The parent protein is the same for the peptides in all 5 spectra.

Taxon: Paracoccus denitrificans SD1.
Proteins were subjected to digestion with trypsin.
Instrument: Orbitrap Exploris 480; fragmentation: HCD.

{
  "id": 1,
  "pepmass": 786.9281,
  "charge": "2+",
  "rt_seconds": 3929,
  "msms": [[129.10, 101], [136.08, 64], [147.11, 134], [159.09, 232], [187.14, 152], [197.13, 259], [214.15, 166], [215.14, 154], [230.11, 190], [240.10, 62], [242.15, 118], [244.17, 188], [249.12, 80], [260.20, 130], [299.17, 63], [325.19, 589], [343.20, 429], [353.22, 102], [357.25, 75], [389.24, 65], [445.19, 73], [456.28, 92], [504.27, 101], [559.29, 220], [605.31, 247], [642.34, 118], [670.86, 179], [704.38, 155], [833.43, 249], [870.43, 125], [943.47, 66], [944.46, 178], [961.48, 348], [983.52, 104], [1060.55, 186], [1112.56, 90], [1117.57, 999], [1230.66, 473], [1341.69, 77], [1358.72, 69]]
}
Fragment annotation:
147.11,y_1+
260.20,y_2+
389.24,y_3+
504.27,y_4+
605.31,y_5+
704.38,y_6+
833.43,y_7+
961.48,y_8+
1060.55,y_9+
1117.57,y_10+
559.29,y_10++
1230.66,y_11+
1358.72,y_12+
215.14,b_2+
343.20,b_3+
456.28,b_4+
129.10,y_1-H2O+
943.47,y_8-H2O+
944.46,y_8-NH3+
1341.69,y_12-NH3+
670.86,y_12-H2O++
197.13,b_2-H2O+
325.19,b_3-H2O+
187.14,a_2+
214.15,QL-CO internal
230.11,TQ internal
242.15,QL internal
299.17,QLG internal
First choice: LTQLGVQEVTDELK
Confidence: confident, 99%
Another precursor seems to contribute: EFWELNNPSDVPK, charge 2, m/z 787.88; its peaks: y_2+ 244.17, y_6+ 642.34, y_8+ 870.43, y_9+ 983.52, y_10+ 1112.56

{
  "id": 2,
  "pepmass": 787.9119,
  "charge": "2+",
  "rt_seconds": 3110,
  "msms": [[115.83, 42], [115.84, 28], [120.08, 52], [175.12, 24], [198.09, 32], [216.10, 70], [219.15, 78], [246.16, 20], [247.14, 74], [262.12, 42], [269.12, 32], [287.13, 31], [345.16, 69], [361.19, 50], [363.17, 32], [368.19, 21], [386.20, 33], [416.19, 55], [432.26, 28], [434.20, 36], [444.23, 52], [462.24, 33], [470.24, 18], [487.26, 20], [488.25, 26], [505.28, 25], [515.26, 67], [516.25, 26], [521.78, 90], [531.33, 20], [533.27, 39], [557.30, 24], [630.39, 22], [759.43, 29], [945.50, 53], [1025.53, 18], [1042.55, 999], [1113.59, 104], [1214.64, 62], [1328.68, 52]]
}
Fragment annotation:
246.16,y_2+
432.26,y_4+
531.33,y_5+
630.39,y_6+
759.43,y_7+
945.50,y_9+
1042.55,y_10+
521.78,y_10++
1113.59,y_11+
557.30,y_11++
1214.64,y_12+
1328.68,y_13+
247.14,b_2+
361.19,b_3+
462.24,b_4+
533.27,b_5+
1025.53,y_10-NH3+
444.23,b_4-H2O+
515.26,b_5-H2O+
219.15,a_2+
505.28,a_5+
216.10,NT internal
262.12,FN internal
269.12,NTA-H2O internal
287.13,NTA internal
345.16,FNT-H2O internal
363.17,FNT internal
First choice: VFNTAPGEEVVSVAR
Confidence: confident, 99%

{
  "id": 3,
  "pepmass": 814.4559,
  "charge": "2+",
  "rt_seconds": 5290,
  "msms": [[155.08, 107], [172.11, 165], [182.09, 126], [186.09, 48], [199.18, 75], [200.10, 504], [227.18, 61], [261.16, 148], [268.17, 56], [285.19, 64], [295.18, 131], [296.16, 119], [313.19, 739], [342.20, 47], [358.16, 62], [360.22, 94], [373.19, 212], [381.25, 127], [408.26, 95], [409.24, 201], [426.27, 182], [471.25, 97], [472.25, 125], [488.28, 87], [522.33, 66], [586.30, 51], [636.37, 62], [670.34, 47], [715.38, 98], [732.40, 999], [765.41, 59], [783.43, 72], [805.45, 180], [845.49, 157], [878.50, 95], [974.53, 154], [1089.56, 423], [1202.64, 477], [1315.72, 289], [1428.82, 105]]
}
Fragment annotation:
261.16,y_2+
360.22,y_3+
488.28,y_4+
732.40,y_6+
845.49,y_7+
974.53,y_8+
1089.56,y_9+
1202.64,y_10+
1315.72,y_11+
1428.82,y_12+
200.10,b_2+
313.19,b_3+
426.27,b_4+
783.43,b_7+
715.38,y_6-NH3+
182.09,b_2-H2O+
295.18,b_3-H2O+
296.16,b_3-NH3+
408.26,b_4-H2O+
409.24,b_4-NH3+
522.33,b_5-NH3+
636.37,b_6-H2O+
765.41,b_7-H2O+
878.50,b_8-H2O+
172.11,a_2+
285.19,a_3+
805.45,p-H2O++
199.18,II-CO internal
227.18,II internal
342.20,ILD internal
358.16,LDE internal
373.19,PFQ internal
471.25,ILDE internal
472.25,PFQV internal
586.30,PFQVN internal
First choice: QAIILDEIPFQVNK
Confidence: confident, 99%

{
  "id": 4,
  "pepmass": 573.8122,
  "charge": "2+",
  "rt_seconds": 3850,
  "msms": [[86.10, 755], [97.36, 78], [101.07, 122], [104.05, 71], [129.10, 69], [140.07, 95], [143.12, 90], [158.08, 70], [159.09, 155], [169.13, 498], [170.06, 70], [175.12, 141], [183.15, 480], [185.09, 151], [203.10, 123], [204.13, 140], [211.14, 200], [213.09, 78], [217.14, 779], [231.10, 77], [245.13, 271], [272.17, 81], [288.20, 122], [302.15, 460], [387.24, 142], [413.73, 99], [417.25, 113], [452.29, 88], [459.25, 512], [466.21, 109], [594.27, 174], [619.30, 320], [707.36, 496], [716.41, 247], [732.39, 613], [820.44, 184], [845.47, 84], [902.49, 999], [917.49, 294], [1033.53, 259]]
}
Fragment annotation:
175.12,y_1+
288.20,y_2+
417.25,y_3+
619.30,y_5+
732.39,y_6+
845.47,y_7+
902.49,y_8+
1033.53,y_9+
245.13,b_2+
302.15,b_3+
217.14,a_2+
86.10,immonium L/I
104.05,immonium M
First choice: IMGIISDELR
Confidence: confident, 99%
Another precursor seems to contribute: ETPILQMMGK, charge 2, m/z 574.29; its peaks: y_2+ 204.13, b_2+ 231.10, y_4+ 466.21, y_5+ 594.27, y_6+ 707.36, y_7+ 820.44, y_8+ 917.49

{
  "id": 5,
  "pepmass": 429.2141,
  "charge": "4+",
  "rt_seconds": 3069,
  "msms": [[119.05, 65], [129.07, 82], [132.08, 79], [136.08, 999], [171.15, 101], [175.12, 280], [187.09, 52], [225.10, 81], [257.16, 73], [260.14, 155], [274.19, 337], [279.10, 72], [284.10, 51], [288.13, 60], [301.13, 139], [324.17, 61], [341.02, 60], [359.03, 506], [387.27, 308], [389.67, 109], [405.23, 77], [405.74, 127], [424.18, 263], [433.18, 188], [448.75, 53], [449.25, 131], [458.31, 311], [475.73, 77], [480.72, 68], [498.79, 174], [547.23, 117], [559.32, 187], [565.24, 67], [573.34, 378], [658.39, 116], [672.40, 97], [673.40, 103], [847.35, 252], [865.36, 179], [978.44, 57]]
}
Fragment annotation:
175.12,y_1+
274.19,y_2+
387.27,y_3+
458.31,y_4+
573.34,y_5+
301.13,b_2+
389.67,b_7++
865.36,b_8+
433.18,b_8++
978.44,b_9+
257.16,y_2-NH3+
847.35,b_8-H2O+
424.18,b_8-H2O++
480.72,b_9-H2O++
279.10,YD internal
565.24,PHGDAS internal
136.08,immonium Y
First choice: YHPHGDASIYDALVR
Confidence: confident, 99%

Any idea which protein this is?
DNA gyrase subunit A (gyrA, A1B8T7).

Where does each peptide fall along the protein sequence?
YHPHGDASIYDALVR (95-109), QAIILDEIPFQVNK (274-287), LTQLGVQEVTDELK (475-488), IMGIISDELR (507-516), VFNTAPGEEVVSVAR (888-902).

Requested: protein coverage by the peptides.
Coverage 7% (68/913 residues).